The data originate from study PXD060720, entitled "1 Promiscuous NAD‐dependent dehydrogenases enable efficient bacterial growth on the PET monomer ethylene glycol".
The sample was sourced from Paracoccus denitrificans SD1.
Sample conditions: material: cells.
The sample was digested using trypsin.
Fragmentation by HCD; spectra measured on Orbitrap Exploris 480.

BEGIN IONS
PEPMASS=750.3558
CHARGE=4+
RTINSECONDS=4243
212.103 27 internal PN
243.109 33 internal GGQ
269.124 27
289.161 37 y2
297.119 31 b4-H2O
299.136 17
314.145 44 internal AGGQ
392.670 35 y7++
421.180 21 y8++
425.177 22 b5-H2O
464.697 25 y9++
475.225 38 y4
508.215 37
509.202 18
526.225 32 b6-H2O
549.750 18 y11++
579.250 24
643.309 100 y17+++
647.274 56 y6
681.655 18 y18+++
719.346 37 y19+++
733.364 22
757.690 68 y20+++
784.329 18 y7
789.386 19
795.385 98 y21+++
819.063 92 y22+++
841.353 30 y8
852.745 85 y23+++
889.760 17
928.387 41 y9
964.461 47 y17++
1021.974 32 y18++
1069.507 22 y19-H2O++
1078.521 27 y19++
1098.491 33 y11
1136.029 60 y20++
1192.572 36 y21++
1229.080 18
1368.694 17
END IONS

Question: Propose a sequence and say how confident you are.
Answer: EAGGQTALDIDYRPNLWGLSGHGDGENR (very strong, 99%)

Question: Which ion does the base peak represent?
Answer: m/z 643.309 corresponds to y17+++, i.e. the last 17 residues (YRPNLWGLSGHGDGENR), charge 3+.